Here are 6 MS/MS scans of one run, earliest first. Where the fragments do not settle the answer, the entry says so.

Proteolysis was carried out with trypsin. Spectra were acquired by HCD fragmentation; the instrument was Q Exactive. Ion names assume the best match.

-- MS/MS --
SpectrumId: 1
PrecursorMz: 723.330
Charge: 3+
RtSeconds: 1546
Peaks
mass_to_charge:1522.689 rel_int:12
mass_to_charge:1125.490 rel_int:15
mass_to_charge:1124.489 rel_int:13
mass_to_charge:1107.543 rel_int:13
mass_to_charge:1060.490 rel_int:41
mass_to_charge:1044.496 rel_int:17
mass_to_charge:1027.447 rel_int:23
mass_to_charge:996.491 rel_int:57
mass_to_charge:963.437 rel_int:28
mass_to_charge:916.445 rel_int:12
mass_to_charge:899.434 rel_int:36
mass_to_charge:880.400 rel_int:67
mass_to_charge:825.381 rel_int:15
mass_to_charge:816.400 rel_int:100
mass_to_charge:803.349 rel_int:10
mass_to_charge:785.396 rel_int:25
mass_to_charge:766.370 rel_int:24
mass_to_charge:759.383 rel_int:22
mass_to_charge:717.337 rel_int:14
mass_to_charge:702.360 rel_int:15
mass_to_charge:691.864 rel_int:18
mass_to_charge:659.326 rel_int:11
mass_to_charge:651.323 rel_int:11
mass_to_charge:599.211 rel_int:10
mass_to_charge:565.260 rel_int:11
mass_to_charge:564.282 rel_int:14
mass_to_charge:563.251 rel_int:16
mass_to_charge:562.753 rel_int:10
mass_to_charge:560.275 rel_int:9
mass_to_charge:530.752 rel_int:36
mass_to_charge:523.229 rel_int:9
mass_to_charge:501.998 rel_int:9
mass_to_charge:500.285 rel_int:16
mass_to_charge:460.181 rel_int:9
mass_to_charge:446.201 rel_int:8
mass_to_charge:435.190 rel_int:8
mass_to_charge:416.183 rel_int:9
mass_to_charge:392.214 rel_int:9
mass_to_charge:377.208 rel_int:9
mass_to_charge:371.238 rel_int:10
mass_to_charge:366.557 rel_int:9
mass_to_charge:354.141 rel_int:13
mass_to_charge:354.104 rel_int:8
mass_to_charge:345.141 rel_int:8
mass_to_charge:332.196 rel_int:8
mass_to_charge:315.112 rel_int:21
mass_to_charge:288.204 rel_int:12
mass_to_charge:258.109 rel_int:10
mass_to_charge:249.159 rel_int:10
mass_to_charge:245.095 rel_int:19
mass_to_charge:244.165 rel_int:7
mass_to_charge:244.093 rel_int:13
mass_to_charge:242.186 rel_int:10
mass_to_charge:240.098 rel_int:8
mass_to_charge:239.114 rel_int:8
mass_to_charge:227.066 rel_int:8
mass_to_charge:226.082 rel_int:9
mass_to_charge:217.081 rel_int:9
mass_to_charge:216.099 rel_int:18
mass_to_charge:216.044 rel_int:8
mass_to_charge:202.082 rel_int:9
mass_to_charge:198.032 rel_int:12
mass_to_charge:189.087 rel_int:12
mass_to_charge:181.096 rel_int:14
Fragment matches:
m/z 288.204: y2
m/z 766.370: y5
m/z 880.400: y7
m/z 1027.447: y8
m/z 1124.489: y9
m/z 562.753: y9^2
m/z 242.186: b2
m/z 916.445: b8
m/z 1044.496: b9
m/z 563.251: y4-NH3
m/z 963.437: y8-CH4SO
m/z 1060.490: y9-CH4SO
m/z 530.752: y9-CH4SO^2
m/z 717.337: p-H2O^3
m/z 345.141: internal-SEQ
m/z 1125.490: y9 isotope
Best candidate: LKNTSEQDQPM[Oxidation]GGWEM[Dioxidation]IR, very weak, 25% / LKNTSEQDQPM[Oxidation]GGW[Dioxidation]EMIR, very weak, 15% / something else, weak, 60%

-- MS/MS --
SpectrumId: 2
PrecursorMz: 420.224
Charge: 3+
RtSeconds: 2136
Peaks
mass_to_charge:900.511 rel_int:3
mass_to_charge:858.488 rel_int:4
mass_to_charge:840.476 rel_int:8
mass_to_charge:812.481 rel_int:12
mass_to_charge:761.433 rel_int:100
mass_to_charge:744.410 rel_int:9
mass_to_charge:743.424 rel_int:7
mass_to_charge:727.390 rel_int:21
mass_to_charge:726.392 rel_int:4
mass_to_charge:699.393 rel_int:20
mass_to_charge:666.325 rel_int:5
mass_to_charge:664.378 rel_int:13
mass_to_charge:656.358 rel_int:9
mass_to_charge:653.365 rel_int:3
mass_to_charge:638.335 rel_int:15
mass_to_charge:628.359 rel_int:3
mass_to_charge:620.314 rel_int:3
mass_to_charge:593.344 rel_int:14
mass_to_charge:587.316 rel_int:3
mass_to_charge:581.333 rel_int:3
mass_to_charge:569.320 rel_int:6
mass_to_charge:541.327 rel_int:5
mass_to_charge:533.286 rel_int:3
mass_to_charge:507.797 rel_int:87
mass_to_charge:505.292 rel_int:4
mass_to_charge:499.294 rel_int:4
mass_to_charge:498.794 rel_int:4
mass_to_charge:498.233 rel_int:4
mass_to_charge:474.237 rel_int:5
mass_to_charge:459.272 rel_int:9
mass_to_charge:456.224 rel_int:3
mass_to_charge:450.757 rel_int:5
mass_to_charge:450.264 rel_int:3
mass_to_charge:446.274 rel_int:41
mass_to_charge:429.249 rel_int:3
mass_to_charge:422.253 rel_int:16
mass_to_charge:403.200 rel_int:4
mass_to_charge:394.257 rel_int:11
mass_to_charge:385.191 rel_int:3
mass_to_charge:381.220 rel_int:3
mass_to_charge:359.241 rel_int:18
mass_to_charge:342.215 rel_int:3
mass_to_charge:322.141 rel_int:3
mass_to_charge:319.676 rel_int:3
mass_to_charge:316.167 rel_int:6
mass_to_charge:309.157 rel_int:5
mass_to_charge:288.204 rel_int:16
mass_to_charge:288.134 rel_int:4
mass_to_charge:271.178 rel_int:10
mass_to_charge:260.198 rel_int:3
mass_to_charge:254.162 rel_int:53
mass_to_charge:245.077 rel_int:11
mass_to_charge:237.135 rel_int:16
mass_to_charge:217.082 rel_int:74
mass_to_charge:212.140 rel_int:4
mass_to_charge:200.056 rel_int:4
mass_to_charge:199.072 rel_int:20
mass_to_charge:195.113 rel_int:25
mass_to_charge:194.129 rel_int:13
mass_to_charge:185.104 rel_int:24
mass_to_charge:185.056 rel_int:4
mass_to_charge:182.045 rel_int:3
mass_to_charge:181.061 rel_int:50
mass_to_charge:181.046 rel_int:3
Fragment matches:
m/z 288.204: y2
m/z 359.241: y3
m/z 446.274: y4
m/z 593.344: y5
m/z 664.378: y6
m/z 761.433: y7
m/z 381.220: y7^2
m/z 459.272: y8^2
m/z 507.797: y9^2
m/z 245.077: b2
m/z 498.233: b4
m/z 666.325: b6
m/z 271.178: y2-NH3
m/z 342.215: y3-NH3
m/z 429.249: y4-NH3
m/z 743.424: y7-H2O
m/z 744.410: y7-NH3
m/z 900.511: y8-NH3
m/z 450.264: y8-H2O^2
m/z 450.757: y8-NH3^2
m/z 498.794: y9-H2O^2
m/z 217.082: a2
m/z 254.162: internal-PR
m/z 316.167: internal-PAF
m/z 403.200: internal-PAFS
m/z 422.253: internal-PRPA
m/z 474.237: internal-PAFSA
m/z 569.320: internal-PRPAF
m/z 587.316: internal-PAFSAI
m/z 656.358: internal-PRPAFS
m/z 499.294: y9-H2O^2 isotope
Best candidate: DQ[Deamidated]PRPAFSAIR, very strong, 98%
Modifications: deamidation on Q2
Molecular formula: C55H87N17O17
Protein's organism: Homo sapiens

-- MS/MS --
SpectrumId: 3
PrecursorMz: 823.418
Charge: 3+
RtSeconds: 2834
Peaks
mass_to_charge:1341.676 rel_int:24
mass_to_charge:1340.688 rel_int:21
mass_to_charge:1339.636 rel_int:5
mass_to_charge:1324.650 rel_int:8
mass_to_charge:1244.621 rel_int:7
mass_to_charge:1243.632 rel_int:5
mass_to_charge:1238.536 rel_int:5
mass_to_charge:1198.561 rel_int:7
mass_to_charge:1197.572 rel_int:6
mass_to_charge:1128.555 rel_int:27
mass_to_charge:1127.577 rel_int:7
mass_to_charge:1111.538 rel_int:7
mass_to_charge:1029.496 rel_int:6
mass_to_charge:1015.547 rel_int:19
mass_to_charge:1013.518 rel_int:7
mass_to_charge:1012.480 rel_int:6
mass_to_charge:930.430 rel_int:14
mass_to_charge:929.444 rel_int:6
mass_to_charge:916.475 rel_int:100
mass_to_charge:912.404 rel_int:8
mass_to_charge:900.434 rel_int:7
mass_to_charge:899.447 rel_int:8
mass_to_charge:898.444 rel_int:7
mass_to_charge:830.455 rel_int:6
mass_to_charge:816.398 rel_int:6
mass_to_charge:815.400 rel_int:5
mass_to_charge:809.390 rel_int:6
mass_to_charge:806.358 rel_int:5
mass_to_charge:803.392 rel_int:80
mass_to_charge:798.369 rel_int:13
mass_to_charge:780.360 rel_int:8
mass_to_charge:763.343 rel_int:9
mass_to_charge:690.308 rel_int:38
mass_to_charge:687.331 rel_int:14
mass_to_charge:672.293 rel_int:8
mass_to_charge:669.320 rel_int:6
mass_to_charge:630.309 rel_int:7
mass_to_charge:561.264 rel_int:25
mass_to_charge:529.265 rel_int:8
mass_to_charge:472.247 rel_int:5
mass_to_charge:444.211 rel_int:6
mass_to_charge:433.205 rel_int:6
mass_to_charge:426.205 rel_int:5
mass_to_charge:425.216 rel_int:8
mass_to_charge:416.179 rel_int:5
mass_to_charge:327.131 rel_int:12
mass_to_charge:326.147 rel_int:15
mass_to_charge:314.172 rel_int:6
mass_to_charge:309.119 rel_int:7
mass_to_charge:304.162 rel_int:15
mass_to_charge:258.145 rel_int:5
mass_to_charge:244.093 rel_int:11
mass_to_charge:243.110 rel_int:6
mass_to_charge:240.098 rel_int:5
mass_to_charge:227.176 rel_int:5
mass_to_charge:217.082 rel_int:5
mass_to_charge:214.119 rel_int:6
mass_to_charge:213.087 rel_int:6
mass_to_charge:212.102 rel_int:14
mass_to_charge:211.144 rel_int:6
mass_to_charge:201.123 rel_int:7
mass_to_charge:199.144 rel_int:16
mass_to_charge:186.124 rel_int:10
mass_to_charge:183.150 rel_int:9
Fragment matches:
m/z 304.162: y2
m/z 433.205: y3
m/z 561.264: y4
m/z 690.308: y5
m/z 803.392: y6
m/z 916.475: y7
m/z 1015.547: y8
m/z 1243.632: y10
m/z 1340.688: y11
m/z 199.144: b2
m/z 314.172: b3
m/z 1128.555: b11
m/z 416.179: y3-NH3
m/z 672.293: y5-H2O
m/z 899.447: y7-NH3
m/z 1111.538: b11-NH3
m/z 186.124: internal-GK
m/z 212.102: internal-PN
m/z 213.087: internal-DP
m/z 214.119: internal-NV
m/z 227.176: internal-II
m/z 244.093: internal-N[Deamidated]Q
m/z 326.147: internal-PNN
m/z 327.131: internal-DPN
m/z 425.216: internal-PNNV
Best candidate: VVN[Deamidated]QGTGKDLDPNNVIIEQEER, strong, 90% / VVNQ[Deamidated]GTGKDLDPNNVIIEQEER, very weak, 5%
Modifications: deamidation on N3
Molecular formula: C103H170N30O40
Protein's organism: Homo sapiens

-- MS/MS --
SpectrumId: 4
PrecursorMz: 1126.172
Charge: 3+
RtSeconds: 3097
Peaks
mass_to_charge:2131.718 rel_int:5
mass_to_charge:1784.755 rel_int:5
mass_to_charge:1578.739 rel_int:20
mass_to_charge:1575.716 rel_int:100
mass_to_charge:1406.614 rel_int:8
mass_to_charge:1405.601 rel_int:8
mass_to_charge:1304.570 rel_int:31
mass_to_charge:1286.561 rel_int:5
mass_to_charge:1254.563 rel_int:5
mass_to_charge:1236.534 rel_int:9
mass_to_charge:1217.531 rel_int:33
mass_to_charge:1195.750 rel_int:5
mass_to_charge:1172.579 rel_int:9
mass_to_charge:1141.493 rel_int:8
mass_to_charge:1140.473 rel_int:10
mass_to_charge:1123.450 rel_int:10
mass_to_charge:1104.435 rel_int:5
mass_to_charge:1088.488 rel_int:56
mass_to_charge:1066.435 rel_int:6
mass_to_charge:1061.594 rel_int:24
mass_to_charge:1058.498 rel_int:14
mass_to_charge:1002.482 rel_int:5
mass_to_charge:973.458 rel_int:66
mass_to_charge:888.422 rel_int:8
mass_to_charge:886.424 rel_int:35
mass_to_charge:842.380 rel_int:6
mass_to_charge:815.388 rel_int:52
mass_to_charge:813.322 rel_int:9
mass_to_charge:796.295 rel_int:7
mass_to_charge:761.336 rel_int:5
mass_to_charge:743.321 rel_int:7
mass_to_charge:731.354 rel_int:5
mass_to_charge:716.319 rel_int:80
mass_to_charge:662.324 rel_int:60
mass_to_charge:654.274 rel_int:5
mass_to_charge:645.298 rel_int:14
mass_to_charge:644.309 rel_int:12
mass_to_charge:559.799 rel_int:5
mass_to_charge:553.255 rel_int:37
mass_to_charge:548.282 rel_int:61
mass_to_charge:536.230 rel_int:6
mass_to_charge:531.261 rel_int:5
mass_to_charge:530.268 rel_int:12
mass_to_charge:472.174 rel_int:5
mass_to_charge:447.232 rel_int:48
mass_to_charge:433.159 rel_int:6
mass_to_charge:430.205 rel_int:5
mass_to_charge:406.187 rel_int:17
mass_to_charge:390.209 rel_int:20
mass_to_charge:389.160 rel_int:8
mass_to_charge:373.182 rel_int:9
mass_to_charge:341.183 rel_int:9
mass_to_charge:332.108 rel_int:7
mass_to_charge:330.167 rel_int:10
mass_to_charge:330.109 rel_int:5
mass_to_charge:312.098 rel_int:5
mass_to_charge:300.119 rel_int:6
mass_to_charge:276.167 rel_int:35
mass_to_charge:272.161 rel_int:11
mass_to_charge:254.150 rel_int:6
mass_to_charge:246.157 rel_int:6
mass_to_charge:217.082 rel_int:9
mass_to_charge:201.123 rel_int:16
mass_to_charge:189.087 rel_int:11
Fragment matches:
m/z 246.157: y2
m/z 406.187: y3
m/z 553.255: y4
m/z 716.319: y5
m/z 815.388: y6
m/z 886.424: y7
m/z 973.458: y8
m/z 1088.488: y9
m/z 1217.531: y10
m/z 1304.570: y11
m/z 1405.601: y12
m/z 1575.716: y14
m/z 389.160: y3-NH3
m/z 536.230: y4-NH3
m/z 1286.561: y11-H2O
m/z 189.087: internal-ST
m/z 217.082: internal-SE
m/z 254.150: internal-GLT-H2O
m/z 272.161: internal-GLT
m/z 332.108: internal-SED
m/z 433.159: internal-TSED
m/z 1406.614: y12 isotope
Best candidate: ATLTADKSSSTAYM[Oxidation]Q[Deamidated]LN[Deamidated]GLTSEDSAVYFC[Carbamidomethyl]AR, weak, 40% / ATLTADKSSSTAYM[Oxidation]QLN[Deamidated]GLTSEDSAVYFC[Carbamidomethyl]AR picked at isotope +1, very weak, 30% / something else, very weak, 30%

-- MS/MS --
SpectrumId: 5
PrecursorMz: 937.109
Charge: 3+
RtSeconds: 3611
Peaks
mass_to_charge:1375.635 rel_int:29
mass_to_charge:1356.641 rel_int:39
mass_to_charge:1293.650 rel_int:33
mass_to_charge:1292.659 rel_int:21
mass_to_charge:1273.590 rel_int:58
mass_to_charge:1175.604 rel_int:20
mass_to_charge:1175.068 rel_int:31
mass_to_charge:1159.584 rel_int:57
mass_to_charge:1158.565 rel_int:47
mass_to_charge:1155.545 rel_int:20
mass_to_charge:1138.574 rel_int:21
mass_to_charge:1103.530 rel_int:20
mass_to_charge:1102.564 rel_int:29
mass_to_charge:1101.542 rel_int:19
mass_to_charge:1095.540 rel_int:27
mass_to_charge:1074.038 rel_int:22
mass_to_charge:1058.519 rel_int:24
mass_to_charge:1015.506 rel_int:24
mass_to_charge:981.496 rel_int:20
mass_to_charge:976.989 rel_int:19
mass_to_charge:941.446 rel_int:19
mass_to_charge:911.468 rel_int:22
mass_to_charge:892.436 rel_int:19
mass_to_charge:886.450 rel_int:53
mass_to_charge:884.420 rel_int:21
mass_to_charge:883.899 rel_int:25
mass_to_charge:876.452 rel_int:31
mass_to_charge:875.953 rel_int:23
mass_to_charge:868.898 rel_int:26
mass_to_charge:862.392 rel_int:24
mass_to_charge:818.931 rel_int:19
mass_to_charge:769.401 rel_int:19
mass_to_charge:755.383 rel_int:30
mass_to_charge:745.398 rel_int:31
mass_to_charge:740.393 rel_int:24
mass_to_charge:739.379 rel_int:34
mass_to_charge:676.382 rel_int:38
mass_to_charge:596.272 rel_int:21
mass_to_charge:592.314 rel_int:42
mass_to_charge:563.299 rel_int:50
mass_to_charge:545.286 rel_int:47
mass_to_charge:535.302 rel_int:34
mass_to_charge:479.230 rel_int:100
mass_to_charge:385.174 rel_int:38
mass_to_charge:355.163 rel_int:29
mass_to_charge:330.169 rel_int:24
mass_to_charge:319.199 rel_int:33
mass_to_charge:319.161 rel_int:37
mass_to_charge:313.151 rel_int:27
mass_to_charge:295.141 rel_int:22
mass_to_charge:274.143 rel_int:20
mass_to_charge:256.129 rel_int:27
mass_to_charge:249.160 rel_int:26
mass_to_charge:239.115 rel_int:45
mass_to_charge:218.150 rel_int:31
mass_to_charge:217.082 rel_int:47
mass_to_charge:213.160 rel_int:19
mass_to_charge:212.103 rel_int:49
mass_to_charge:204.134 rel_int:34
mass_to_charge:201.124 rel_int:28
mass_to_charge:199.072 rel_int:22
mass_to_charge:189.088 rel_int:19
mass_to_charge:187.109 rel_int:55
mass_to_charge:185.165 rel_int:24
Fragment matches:
m/z 218.150: y2
m/z 319.199: y3
m/z 479.230: y4
m/z 592.314: y5
m/z 739.379: y6
m/z 886.450: y7
m/z 1101.542: y9
m/z 1158.565: y10
m/z 1273.590: y11
m/z 239.115: b2
m/z 563.299: b6
m/z 676.382: b7
m/z 981.496: b10
m/z 1095.540: b11
m/z 201.124: y2-NH3
m/z 1356.641: y12-H2O
m/z 545.286: b6-H2O
m/z 745.398: b8-H2O
m/z 892.436: b9-H2O
m/z 1102.564: b12-CH4SO
m/z 1159.584: b13-CH4SO
m/z 535.302: a6
m/z 212.103: internal-GPG
m/z 256.129: internal-TGP
m/z 295.141: internal-PNT-H2O
m/z 313.151: internal-PNT
Best candidate: HTGPGILSM[Oxidation]ANAGPNTN[Deamidated]GSQFFIC[Carbamidomethyl]TAK picked at isotope +1, strong, 85% / something else, very weak, 15%
Modifications: oxidation on M9, deamidation on N17 and carbamidomethylation on C24
Molecular formula: C120H186N34O40S2
Protein's organism: Homo sapiens

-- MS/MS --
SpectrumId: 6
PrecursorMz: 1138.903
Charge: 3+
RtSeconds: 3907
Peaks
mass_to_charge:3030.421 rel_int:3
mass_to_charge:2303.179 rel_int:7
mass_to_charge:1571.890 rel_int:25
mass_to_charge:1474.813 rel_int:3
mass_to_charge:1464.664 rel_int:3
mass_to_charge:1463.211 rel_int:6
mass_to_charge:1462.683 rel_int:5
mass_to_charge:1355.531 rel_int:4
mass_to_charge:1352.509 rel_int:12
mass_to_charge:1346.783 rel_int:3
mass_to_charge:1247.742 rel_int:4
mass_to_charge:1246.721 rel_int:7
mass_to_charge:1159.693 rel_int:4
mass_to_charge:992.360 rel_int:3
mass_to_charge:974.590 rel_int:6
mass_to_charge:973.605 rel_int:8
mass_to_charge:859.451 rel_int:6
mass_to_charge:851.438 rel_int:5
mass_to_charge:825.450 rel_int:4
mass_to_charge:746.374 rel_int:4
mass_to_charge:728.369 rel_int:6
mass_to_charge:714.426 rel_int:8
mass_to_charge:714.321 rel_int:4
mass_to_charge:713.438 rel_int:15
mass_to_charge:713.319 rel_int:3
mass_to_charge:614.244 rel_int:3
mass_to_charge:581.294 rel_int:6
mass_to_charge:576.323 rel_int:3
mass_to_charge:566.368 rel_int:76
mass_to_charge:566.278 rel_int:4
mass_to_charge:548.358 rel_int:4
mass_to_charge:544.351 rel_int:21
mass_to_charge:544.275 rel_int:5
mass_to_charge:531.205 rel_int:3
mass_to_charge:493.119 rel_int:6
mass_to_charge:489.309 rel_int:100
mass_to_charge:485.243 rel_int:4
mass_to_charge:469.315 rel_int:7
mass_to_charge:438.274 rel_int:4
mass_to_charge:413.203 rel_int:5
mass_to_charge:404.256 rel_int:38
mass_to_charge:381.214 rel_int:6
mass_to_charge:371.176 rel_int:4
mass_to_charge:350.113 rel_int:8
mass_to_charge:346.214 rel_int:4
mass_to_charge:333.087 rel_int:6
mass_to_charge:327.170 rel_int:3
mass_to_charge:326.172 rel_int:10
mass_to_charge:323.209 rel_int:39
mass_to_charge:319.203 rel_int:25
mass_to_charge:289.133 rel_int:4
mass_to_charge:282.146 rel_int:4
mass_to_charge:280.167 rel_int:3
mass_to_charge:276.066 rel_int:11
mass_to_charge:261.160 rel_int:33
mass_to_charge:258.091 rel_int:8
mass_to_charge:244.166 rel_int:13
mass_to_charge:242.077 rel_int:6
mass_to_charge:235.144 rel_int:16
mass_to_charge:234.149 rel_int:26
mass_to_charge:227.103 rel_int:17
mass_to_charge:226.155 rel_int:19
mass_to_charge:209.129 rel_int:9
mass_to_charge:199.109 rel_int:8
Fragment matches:
m/z 244.166: y2
m/z 469.315: y4
m/z 566.368: y5
m/z 713.438: y6
m/z 1159.693: y10
m/z 226.155: y2-H2O
Best candidate: VESKYGPPC[Carbamidomethyl]PPC[Carbamidomethyl]PAPEFEGGPSVFLFPPKPK picked at isotope +2, weak, 60% / something else, weak, 40%